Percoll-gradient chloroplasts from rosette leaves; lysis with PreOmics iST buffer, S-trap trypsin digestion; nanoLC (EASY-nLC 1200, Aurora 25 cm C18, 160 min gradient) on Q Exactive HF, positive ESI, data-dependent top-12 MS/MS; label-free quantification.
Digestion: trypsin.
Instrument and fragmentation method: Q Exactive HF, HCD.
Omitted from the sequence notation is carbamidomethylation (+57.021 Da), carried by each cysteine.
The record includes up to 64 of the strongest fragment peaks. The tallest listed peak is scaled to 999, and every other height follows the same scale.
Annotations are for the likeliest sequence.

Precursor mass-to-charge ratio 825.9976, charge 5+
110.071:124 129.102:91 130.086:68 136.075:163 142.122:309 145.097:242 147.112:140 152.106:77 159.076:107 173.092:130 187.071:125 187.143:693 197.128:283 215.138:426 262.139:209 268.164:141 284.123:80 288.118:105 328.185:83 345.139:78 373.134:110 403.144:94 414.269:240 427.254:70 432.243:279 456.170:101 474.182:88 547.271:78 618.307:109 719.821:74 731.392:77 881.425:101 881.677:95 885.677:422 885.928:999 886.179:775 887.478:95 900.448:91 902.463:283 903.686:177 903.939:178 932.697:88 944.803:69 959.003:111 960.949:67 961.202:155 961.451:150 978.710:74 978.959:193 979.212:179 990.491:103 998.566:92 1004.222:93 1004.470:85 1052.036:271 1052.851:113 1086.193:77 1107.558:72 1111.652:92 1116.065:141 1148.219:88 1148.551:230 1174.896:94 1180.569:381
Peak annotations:
  110.071 immonium H
  129.102 y(1)-H2O
  130.086 y(1)-NH3
  136.075 immonium Y
  147.112 y(1)
  187.143 a(2)
  197.128 b(2)-H2O
  215.138 b(2)
  262.139 y(2)
  268.164 b(3)-H2O
  284.123 internal-DAP
  288.118 internal-TAD
  373.134 internal-ADDA
  403.144 internal-TADD
  432.243 y(4)
  547.271 y(5)
  618.307 y(6)
  731.392 y(7)
  887.478 y(9)
  902.463 y(17) 2+
  944.803 y(26) 3+
  959.003 y(18) 2+
  990.491 y(27) 3+
  1052.036 y(20) 2+
  1086.193 y(29) 3+
  1107.558 y(21)-NH3 2+
  1116.065 y(21) 2+
  1148.219 y(31) 3+
  1148.551 y(31) 3+ M+1
  1180.569 y(32) 3+
Interpretation: ITADDAPGETWHMVFSHQGEIPYREGQSVGVIADGIDK (highly likely, 90%)
PTMs: none | Elemental formula: C181H273N49O60S | Error: -0.5 ppm | Matched intensity: 46% | Backbone bonds with an ion: 17 of 37 | Neutral mass: 4124.952 Da | Order taken from the database: I1-T2, A3-A6, G8-E9, T10-W11, M13-H17, G19-E20, P22-V29, G30-V31, G35-I36